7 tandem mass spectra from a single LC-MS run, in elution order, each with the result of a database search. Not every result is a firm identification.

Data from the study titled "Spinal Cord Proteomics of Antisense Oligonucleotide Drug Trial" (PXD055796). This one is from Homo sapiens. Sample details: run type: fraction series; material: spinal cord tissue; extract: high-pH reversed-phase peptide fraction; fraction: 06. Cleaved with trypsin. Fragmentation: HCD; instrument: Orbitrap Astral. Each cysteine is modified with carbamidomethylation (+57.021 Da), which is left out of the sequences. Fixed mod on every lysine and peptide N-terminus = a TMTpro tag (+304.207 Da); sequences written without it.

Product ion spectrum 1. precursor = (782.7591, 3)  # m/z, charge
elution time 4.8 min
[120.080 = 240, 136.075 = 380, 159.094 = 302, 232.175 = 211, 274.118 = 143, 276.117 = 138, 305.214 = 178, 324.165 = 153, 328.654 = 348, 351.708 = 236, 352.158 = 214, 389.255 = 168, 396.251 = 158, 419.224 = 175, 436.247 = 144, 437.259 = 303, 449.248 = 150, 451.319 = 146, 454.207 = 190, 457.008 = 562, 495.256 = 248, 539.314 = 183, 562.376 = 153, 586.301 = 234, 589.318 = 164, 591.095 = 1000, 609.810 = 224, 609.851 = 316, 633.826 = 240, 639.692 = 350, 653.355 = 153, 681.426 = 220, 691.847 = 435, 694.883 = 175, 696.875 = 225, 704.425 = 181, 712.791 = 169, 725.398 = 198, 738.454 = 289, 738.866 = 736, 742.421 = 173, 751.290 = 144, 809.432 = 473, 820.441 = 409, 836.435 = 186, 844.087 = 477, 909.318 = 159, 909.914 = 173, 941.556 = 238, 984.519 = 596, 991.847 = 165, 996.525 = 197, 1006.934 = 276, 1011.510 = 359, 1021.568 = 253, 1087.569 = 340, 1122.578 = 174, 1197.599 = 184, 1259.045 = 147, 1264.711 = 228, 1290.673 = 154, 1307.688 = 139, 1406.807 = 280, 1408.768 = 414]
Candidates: unassigned
Neutral mass: 2345.255 Da

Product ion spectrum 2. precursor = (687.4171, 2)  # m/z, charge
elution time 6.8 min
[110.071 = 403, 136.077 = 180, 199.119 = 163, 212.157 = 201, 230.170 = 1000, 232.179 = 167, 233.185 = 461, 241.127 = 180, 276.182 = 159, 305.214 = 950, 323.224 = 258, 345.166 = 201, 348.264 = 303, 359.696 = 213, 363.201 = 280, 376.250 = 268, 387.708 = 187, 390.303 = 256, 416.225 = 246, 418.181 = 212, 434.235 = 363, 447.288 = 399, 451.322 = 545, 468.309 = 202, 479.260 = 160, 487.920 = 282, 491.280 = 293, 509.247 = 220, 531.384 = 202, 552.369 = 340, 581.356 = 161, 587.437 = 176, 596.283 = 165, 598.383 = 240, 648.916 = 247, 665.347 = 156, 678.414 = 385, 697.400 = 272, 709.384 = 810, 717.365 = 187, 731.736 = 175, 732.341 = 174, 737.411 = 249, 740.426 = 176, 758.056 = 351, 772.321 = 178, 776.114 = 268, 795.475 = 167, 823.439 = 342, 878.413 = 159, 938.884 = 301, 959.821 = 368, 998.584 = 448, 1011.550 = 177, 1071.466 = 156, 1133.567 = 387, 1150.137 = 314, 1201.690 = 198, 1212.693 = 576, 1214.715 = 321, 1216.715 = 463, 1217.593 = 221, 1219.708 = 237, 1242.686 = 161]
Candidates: not identified
Neutral mass: 1372.820 Da

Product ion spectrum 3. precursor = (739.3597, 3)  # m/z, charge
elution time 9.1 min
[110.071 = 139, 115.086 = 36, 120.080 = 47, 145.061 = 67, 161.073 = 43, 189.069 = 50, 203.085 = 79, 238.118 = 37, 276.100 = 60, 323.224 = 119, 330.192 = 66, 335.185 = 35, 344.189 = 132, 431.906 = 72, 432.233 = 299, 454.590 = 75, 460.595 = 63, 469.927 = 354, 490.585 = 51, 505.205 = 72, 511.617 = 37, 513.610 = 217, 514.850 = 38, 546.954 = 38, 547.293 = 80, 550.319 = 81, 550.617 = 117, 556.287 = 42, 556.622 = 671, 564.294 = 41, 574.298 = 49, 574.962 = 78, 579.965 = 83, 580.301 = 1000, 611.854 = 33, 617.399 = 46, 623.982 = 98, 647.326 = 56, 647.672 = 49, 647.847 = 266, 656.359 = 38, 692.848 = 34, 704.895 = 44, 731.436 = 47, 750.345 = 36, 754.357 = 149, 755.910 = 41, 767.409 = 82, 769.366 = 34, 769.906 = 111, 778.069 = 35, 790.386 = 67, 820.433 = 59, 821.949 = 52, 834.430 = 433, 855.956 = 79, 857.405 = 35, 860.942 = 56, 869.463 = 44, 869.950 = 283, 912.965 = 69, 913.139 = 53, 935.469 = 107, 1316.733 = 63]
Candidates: unassigned
Neutral mass: 2215.057 Da

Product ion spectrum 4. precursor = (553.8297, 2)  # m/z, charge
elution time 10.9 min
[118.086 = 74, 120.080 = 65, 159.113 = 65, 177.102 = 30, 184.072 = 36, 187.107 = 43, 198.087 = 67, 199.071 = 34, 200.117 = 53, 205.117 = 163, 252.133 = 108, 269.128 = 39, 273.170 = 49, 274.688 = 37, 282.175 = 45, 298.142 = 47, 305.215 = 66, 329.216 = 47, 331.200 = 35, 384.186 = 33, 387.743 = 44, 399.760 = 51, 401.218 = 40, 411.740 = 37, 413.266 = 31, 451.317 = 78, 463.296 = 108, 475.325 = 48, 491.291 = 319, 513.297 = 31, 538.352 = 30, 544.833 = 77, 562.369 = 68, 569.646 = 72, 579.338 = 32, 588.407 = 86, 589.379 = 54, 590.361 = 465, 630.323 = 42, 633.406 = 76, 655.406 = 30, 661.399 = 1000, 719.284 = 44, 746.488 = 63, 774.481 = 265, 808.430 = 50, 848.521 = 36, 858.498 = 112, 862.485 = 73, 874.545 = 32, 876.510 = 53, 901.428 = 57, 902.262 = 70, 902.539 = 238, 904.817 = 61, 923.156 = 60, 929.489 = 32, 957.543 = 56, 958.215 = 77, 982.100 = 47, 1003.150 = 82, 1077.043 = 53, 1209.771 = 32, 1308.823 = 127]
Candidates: no reliable match
Neutral mass: 1105.645 Da

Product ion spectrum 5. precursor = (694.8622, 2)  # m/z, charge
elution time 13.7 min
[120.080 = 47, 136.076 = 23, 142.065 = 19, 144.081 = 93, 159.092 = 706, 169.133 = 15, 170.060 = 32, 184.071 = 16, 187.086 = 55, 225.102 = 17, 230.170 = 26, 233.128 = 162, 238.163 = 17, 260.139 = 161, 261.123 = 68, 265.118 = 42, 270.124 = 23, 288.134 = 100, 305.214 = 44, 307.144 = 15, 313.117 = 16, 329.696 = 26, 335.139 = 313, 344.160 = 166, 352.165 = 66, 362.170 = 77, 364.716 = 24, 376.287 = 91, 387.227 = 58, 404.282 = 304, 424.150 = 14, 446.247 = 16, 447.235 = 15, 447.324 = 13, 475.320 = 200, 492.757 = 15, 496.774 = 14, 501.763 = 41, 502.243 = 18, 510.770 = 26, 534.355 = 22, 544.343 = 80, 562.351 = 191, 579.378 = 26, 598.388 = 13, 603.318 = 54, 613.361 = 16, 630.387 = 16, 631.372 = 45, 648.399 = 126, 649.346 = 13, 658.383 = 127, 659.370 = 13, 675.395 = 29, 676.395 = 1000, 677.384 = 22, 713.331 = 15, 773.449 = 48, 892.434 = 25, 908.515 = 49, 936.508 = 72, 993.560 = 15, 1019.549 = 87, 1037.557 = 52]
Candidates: no confident match
Neutral mass: 1387.710 Da

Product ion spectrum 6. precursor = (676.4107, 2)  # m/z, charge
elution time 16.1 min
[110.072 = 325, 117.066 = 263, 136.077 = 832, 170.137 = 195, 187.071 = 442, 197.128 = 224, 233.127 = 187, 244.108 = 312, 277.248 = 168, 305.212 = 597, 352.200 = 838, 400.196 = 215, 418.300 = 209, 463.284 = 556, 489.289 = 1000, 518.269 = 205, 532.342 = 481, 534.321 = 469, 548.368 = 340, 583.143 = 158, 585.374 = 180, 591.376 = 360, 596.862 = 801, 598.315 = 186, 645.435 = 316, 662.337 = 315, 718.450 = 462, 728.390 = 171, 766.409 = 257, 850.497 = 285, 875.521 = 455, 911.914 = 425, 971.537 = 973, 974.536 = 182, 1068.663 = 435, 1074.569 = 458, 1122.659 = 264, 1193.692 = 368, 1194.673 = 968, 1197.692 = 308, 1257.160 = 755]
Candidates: {"LNLAFRSAR": 0.45}
Neutral mass: 1350.807 Da
Peak assignments: 489.289 (y4), 305.212 (tag ion), 532.342 (b2), 645.435 (b3), 418.300 (b1)

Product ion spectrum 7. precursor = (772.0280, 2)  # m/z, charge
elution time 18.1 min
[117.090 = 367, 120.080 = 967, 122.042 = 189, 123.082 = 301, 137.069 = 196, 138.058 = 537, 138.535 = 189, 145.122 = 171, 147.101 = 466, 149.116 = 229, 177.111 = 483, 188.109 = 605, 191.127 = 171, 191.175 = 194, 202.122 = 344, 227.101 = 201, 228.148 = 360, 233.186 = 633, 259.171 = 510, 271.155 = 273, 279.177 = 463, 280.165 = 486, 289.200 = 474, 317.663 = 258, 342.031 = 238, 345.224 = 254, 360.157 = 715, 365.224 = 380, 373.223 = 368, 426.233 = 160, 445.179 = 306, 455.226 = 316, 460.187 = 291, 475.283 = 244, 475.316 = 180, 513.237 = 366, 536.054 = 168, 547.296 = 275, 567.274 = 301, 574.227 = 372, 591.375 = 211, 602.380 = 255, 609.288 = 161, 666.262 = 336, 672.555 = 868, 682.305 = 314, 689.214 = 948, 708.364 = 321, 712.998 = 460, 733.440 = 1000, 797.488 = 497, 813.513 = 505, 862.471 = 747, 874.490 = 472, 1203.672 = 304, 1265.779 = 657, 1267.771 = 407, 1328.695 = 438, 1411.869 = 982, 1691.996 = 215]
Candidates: unknown
Neutral mass: 1542.041 Da